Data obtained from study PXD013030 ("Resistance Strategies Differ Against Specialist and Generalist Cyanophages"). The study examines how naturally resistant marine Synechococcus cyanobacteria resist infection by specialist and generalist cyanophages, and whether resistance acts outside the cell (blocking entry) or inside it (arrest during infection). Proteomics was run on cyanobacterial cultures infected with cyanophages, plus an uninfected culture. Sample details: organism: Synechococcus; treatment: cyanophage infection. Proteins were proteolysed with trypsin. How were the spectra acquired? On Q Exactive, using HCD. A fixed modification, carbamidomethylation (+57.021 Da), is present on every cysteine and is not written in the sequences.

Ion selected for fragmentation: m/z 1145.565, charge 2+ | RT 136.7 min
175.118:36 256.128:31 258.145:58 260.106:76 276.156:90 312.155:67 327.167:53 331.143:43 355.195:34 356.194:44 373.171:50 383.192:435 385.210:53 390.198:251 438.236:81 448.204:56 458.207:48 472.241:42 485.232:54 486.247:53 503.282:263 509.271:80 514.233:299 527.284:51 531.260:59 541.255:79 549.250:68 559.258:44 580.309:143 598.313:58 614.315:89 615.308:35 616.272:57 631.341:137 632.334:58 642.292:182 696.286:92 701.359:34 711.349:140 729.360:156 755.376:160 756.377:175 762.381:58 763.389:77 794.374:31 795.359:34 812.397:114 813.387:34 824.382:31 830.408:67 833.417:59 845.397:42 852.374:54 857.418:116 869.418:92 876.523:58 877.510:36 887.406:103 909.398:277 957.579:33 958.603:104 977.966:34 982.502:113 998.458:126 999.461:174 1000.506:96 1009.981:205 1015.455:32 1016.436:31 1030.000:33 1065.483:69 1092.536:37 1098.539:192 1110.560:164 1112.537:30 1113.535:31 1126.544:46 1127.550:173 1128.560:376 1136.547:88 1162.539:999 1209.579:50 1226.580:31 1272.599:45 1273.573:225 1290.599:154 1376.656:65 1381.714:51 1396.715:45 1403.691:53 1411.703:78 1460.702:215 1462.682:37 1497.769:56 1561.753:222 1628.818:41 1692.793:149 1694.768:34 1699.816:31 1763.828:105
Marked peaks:
256.128	internal GTP
258.145	y2-H2O
276.156	y2
327.167	internal PSAA
373.171	y3-H2O
438.236	b5-H2O
448.204	y4
458.207	internal PSAAM
509.271	b6-H2O
527.284	b6
549.250	y5
559.258	internal PSAAMT
580.309	b7-H2O
696.286	y6
711.349	b8-H2O
729.360	b8
795.359	y7
812.397	b9-H2O
830.408	b9
845.397	y9-CH4SO
852.374	y8
869.418	b10-H2O
909.398	y9
982.502	b11-H2O
1000.506	b11
1009.981	y21++
1065.483	y11
1098.539	y12-CH4SO
1110.560	b12-H2O
1136.547	prec-H2O++
1162.539	y12
1272.599	y13-H2O
1273.573	y13-NH3
1290.599	y13
1381.714	b15
1396.715	y15-CH4SO
1403.691	y14
1460.702	y15
1561.753	y16
1692.793	y17
1763.828	y18
Match: LGTPSAAMTGIQPGVGGVM(ox)TGDEK
Probability: 90%
Other contenders: none in contention
Formula: C95H160N26O35S2
Calculated mass: 2289.0981 Da
Backbone bonds with an ion: 16 of 23
Observed mass: 2289.115 Da
Order taken from the database: L1-T3, P4-A6, G14-V15, G21-D22, E23-K24